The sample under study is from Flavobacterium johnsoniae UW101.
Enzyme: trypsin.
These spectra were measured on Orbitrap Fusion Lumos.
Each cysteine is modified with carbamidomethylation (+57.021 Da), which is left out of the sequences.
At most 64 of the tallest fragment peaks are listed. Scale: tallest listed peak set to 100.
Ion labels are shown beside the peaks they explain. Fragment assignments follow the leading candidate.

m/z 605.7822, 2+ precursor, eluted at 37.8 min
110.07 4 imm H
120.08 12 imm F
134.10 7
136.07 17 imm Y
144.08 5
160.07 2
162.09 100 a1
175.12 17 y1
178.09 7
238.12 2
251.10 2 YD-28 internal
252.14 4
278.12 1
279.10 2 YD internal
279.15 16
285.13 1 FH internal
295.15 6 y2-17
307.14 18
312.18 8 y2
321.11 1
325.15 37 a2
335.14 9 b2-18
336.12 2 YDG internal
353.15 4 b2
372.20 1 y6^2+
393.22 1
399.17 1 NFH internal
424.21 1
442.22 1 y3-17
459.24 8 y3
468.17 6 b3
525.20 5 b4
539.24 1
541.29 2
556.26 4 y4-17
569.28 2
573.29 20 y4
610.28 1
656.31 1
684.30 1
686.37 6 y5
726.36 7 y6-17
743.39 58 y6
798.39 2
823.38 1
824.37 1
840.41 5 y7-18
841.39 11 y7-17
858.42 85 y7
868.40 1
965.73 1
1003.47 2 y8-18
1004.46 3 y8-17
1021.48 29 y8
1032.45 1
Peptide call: (ac)-FYDGLNFHR, probability 90%
Error: -5.7 ppm; Protein: Peptidyl-prolyl cis-trans isomerase (Fjoh_2191, A5FHU6); Protein's organism: Flavobacterium johnsoniae; Stretches of unproven order: none